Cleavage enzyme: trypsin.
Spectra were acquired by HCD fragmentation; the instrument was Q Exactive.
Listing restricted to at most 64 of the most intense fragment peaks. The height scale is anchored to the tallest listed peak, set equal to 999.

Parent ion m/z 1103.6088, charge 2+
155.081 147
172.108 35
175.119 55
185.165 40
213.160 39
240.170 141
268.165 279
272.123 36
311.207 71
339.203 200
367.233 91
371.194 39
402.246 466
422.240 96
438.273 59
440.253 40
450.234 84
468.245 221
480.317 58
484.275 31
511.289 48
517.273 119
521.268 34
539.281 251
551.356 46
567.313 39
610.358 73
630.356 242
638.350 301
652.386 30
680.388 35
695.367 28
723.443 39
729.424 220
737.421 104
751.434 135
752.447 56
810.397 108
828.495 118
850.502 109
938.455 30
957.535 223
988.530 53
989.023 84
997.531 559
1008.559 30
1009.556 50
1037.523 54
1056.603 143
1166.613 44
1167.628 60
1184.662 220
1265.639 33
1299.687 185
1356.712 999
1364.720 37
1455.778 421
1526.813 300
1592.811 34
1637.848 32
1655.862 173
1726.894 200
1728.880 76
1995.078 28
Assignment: VLPGIAEAVGDQVEVVLDGGIR
Confidence in the match: confident
Mods: none; Calculated mass: 2205.2005 Da; Precursor mass error: +1.2 ppm; Matched intensity: 78%; Measured neutral mass: 2205.203 Da; Residues the ladder does not order: V1-L2, P3-G4, G19-I21
Interpreted peaks: internal-PG 155.08, y1 175.12, a2 185.17, b2 213.16, internal-LPG 268.17, internal-AEA 272.12, internal-PGIA 339.20, b4 367.23, internal-GIAE 371.19, y4 402.25, internal-PGIAE 468.25, b5 480.32, y5 517.27, internal-PGIAEA 539.28, b6 551.36, y6 630.36, a8 723.44, y7 729.42, b8 751.43, y8 828.50, b9 850.50, y9 957.54, y20-H2O 2+ 988.53, y20-NH3 2+ 989.02, y20 2+ 997.53, y10 1056.60, y11-NH3 1167.63, y11 1184.66, y12 1299.69, y13 1356.71, y14 1455.78, y15 1526.81, y16-H2O 1637.85, y16 1655.86, y17 1726.89